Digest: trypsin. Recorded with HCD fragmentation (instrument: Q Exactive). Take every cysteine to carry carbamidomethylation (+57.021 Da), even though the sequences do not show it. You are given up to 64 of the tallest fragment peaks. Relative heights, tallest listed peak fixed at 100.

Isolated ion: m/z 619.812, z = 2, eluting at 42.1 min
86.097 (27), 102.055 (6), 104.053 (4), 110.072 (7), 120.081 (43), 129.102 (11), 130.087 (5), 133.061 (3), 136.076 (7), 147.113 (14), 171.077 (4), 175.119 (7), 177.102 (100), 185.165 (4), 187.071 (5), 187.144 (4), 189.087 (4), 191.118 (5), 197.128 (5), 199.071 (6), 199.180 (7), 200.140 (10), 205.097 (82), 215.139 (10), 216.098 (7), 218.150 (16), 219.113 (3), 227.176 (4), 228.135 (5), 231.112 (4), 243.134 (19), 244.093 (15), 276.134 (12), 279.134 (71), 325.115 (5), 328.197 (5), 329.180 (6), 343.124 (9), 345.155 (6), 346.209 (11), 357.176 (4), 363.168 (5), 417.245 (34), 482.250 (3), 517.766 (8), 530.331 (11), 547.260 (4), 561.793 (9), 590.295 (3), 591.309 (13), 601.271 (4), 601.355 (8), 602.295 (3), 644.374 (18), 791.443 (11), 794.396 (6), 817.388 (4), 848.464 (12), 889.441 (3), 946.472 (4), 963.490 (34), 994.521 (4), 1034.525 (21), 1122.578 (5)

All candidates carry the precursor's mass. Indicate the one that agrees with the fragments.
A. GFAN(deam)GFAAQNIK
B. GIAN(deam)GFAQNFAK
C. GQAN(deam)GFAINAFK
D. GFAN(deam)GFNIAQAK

The answer is D, GFAN(deam)GFNIAQAK.

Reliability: 0.99
Peaks accounted for:
ion	m/z
imm L/I	86.097
imm F	120.081
y1-H2O	129.102
y1-NH3	130.087
y1	147.113
a2	177.102
internal AN(deam)	187.071
internal FA-CO	191.118
y2-H2O	200.140
b2	205.097
y2	218.150
internal FA	219.113
internal NI	228.135
internal AN(deam)G	244.093
b3	276.134
y3-H2O	328.197
y3-NH3	329.180
y3	346.209
y4	417.245
y9²⁺	482.250
y10²⁺	517.766
y5	530.331
y11²⁺	591.309
y6	644.374
y7	791.443
y8	848.464
y9-NH3	946.472
y9	963.490
y10	1034.525